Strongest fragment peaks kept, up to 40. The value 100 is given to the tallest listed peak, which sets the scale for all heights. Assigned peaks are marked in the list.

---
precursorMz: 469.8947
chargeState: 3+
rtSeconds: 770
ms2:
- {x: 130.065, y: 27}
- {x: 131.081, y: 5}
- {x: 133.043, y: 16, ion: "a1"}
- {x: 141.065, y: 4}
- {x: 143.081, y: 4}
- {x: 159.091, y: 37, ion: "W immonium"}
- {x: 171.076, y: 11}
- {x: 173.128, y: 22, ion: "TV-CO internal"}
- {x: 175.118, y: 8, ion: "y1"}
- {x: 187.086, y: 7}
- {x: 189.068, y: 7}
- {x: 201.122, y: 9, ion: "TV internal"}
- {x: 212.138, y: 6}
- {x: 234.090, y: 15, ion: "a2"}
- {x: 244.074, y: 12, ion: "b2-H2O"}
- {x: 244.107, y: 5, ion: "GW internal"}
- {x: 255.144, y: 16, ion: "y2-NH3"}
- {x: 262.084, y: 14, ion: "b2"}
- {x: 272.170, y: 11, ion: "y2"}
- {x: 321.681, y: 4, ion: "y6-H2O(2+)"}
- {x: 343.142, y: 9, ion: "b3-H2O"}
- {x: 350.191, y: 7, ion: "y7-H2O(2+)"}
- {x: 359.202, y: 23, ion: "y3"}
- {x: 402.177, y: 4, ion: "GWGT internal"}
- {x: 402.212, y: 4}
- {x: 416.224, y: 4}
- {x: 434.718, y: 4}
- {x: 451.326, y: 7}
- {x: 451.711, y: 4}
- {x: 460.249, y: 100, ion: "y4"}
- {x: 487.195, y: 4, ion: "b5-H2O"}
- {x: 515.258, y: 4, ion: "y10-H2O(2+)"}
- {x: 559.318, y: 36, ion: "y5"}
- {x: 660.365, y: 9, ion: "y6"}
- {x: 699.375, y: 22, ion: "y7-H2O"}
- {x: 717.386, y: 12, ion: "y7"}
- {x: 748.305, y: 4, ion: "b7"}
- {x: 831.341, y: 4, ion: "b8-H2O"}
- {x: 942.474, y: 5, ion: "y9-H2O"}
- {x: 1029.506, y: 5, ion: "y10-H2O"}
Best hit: C(+57.02)TVSGWGTVTSPR [99%]
Theoretical neutral mass: 1406.6612 Da; Matched intensity: 81%; Bonds covered: 8 of 12; Source protein: Kallikrein-8 (KLK8, O60259); Position in protein: 152-164; Species: Homo sapiens; Measured neutral mass: 1406.662 Da; Order taken from the database: C1-T2, V3-W6

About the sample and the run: The biological source of the sample is Homo sapiens. Proteolysis was carried out with trypsin. Fragmentation mode: HCD.